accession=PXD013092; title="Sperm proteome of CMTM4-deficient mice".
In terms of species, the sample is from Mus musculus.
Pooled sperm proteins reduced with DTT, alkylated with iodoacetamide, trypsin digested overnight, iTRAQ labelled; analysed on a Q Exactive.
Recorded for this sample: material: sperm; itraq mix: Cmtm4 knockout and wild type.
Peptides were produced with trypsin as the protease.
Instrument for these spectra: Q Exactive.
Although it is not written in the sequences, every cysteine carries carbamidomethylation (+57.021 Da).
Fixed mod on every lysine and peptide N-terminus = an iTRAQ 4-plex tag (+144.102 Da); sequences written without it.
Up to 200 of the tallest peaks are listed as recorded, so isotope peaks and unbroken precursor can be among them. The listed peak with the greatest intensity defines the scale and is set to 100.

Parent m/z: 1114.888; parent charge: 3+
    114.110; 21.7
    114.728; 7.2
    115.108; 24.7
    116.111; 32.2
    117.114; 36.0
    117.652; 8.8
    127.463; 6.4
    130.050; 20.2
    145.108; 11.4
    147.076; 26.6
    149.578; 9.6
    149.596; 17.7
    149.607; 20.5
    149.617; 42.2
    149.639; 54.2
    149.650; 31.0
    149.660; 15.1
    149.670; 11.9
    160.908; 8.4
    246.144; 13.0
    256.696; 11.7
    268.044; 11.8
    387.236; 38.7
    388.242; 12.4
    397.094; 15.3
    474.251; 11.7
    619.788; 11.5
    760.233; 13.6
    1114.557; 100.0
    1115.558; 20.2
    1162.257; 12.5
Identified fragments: 147.08 -> y1; 246.14 -> y2; 387.24 -> b2; 130.05 -> y1-NH3; 145.11 -> cleaved tag; 114.11 -> reporter; 115.11 -> reporter; 116.11 -> reporter; 117.11 -> reporter; 388.24 -> b2+i
Likeliest peptide: IEPFSSPPELPDVMKPQDSGGSANEQAVQ
Match confidence: weak
Neutral mass: 3341.642 Da